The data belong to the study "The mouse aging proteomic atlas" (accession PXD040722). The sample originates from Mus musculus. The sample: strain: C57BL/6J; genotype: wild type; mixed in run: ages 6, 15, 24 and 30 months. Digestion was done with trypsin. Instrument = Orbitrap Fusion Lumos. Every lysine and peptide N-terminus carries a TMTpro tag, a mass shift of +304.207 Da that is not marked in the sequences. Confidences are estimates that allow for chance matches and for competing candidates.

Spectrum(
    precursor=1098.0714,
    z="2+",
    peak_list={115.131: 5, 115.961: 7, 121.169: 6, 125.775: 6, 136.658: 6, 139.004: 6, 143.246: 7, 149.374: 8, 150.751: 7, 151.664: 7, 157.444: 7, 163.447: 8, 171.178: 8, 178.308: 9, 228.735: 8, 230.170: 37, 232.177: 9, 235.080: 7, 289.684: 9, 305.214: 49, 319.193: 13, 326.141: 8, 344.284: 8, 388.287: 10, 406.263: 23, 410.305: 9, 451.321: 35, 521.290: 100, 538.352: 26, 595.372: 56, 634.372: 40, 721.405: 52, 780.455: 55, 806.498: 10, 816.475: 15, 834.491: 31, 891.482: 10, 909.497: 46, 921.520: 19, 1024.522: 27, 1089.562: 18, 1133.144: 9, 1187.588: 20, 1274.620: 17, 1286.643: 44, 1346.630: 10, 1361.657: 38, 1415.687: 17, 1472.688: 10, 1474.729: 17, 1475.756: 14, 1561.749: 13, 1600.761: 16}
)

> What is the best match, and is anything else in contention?
1. TDLSLSSYDEGQGSK: 0.99

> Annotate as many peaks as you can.
whole tag = 305.21, b1 = 406.26, y1 = 451.32, b2 = 521.29, y2 = 538.35, y3 = 595.37, b3 = 634.37, b4 = 721.41, y5 = 780.46, a5 = 806.50, b5-H2O = 816.48, b5 = 834.49, y6-H2O = 891.48, y6 = 909.50, b6 = 921.52, y7 = 1024.52, p-NH3 2+ = 1089.56, y8 = 1187.59, y9 = 1274.62, b9 = 1286.64, y10 = 1361.66, b10 = 1415.69, y11 = 1474.73, y12 = 1561.75, b12 = 1600.76

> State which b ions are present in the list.
b1, b2, b3, b4, b5, b6, b9, b10 and b12.